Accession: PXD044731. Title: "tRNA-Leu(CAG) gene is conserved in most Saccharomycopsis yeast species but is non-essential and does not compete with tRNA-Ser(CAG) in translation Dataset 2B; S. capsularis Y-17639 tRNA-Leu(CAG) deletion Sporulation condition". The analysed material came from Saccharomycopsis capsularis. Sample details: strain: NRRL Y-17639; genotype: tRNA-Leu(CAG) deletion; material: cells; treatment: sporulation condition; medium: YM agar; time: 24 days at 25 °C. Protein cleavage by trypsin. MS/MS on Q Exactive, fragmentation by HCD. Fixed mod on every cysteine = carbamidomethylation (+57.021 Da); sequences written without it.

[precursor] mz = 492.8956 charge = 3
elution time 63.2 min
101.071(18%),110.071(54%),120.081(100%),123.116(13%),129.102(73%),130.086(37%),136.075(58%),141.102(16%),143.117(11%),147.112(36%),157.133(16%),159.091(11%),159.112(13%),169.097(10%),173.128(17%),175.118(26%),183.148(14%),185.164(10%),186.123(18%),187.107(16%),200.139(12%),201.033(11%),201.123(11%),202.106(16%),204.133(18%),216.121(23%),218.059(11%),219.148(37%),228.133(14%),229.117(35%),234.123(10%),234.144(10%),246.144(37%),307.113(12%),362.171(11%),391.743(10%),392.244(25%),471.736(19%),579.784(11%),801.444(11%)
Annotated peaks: 110.071 = H immonium; 120.081 = F immonium; 129.102 = y1-18; 130.086 = y1-17; 147.112 = y1; 186.123 = y2-18; 187.107 = y2-17; 204.133 = y2; 216.121 = y4-17(2+); 218.059 = b2; 579.784 = y11(2+)
Candidates:
- GCTSAGPHFNPFGK, 70%
Neutral mass: 1475.665 Da